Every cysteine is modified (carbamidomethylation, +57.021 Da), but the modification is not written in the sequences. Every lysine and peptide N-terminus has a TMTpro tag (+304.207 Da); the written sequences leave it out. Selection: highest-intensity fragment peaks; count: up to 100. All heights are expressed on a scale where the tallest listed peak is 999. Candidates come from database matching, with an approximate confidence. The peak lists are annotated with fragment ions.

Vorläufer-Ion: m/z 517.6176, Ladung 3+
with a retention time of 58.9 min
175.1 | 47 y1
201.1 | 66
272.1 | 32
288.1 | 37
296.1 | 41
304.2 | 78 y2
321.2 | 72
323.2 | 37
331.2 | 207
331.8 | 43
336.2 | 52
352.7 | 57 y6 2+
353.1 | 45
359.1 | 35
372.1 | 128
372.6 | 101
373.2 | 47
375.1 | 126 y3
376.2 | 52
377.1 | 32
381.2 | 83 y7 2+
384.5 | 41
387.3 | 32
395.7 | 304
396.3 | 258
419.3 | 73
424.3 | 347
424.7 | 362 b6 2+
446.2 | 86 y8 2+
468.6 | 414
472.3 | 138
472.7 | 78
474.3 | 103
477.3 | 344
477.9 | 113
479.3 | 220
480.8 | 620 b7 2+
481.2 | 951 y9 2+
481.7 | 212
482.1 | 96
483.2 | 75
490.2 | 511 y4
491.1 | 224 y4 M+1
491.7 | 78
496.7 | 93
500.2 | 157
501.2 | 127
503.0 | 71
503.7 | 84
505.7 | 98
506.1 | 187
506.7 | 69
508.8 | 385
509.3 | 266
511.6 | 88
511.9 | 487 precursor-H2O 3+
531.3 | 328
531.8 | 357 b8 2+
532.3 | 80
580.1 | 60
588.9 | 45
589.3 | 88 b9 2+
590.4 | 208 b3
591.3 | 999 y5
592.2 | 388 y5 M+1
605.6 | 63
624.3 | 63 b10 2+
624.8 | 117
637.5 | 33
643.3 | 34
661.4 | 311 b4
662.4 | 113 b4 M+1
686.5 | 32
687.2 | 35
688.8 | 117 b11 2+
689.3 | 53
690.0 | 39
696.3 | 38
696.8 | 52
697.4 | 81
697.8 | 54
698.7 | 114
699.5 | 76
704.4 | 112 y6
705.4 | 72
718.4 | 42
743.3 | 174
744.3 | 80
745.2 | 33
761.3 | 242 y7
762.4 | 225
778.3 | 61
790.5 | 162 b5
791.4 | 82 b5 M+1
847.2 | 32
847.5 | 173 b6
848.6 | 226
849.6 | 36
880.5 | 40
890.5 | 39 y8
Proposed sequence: TLAAEGLTDAER
ID confidence: 0.99
Monoisotopic mass: 1549.8272 Da | Error: +2.4 ppm | Explained intensity: 47% | Backbone bonds with an ion: 9 of 11 | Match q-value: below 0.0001 | Precursor neutral mass: 1549.831 Da

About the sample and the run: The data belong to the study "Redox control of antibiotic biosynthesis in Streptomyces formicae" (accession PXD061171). This sample is of Streptomyces formicae origin. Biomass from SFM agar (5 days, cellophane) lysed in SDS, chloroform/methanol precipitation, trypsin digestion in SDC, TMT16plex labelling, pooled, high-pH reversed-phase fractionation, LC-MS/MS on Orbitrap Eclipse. Enzyme: trypsin. How were the spectra acquired? On Orbitrap Eclipse, using CID. MS2 resolution: low (0.5 m/z tolerance).